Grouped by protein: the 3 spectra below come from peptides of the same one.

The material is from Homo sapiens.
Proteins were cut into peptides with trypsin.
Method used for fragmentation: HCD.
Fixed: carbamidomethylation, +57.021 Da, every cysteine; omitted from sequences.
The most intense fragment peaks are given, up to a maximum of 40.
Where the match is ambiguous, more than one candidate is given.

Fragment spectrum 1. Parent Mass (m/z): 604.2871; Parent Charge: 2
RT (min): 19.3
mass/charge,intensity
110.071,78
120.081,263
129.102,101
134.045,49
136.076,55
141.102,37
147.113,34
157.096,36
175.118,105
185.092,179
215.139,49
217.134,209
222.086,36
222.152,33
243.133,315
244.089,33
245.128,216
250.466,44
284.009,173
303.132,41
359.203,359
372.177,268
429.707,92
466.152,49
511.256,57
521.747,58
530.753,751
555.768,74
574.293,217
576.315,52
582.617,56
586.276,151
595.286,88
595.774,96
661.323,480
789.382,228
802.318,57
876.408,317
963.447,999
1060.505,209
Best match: FPSSQSSQPSR
Reliability: very strong, 99%
Fragment matches: 963.45 y(9); 530.75 y(10) 2+; 661.32 y(6); 359.20 y(3); 876.41 y(8); 120.08 imm(F); 789.38 y(7); 574.29 y(5); 245.13 b(2); 1060.51 y(10); 217.13 a(2); 185.09 internal PS; 175.12 y(1); 595.77 p-NH3 2+; 429.71 y(8)-H2O 2+; 595.29 p-H2O 2+; 521.75 y(10)-H2O 2+; 303.13 internal SSQ; 157.10 internal PS-CO

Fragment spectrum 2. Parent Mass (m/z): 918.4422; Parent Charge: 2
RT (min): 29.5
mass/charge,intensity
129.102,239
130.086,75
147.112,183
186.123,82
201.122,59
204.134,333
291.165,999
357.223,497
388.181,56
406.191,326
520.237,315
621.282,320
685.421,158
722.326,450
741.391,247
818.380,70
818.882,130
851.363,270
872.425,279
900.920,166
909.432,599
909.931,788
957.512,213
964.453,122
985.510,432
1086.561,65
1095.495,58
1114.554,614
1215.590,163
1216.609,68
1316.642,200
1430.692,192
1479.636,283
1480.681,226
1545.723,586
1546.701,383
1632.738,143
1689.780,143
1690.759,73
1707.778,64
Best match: SLRPSAEMIETTNDSGK
Reliability: very strong, 99%
Fragment matches: 291.17 y(3); 909.93 p-NH3 2+; 1114.55 b(10); 909.43 p-H2O 2+; 1545.72 b(14); 357.22 b(3); 722.33 y(7); 985.51 b(9); 204.13 y(2); 406.19 y(4); 621.28 y(6); 520.24 y(5); 1479.64 y(14); 872.43 b(8); 851.36 y(8); 741.39 b(7); 129.10 y(1)-H2O; 957.51 a(9); 1316.64 b(12); 1430.69 b(13); 147.11 y(1); 1215.59 b(11); 1689.78 b(16); 1632.74 b(15); 818.88 y(15) 2+ M+1; 964.45 y(9); 186.12 y(2)-H2O; 130.09 y(1)-NH3; 818.38 y(15) 2+; 1086.56 a(10); 201.12 b(2); 1095.50 y(10); 388.18 y(4)-H2O

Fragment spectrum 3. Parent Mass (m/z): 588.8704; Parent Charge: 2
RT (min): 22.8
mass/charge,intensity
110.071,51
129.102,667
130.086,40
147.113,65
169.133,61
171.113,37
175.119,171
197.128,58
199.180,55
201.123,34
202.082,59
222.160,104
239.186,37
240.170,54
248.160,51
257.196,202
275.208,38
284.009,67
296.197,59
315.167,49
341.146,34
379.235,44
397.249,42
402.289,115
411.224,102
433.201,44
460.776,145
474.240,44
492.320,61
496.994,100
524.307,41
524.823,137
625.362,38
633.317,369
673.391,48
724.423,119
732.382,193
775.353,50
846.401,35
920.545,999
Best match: KKPVVTIYTK
Reliability: very strong, 99%
Fragment matches: 920.55 y(8); 129.10 y(1)-H2O; 257.20 b(2); 460.78 y(8) 2+; 524.82 y(9) 2+; 724.42 y(6); 411.22 y(3); 147.11 y(1); 169.13 internal PV-CO; 296.20 internal PVV; 197.13 internal PV; 240.17 b(2)-NH3; 248.16 y(2); 673.39 internal PVVTIY; 524.31 y(4); 130.09 y(1)-NH3; 625.36 y(5); 239.19 b(2)-H2O; 201.12 internal VT

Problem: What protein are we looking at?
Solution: Zinc finger MYM-type protein 6 (ZMYM6, O95789).

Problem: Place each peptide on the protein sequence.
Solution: KKPVVTIYTK (178-187), SLRPSAEMIETTNDSGK (278-294), FPSSQSSQPSR (674-684).

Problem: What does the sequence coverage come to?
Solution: Sequence coverage is 3% (38 of 1325 residues).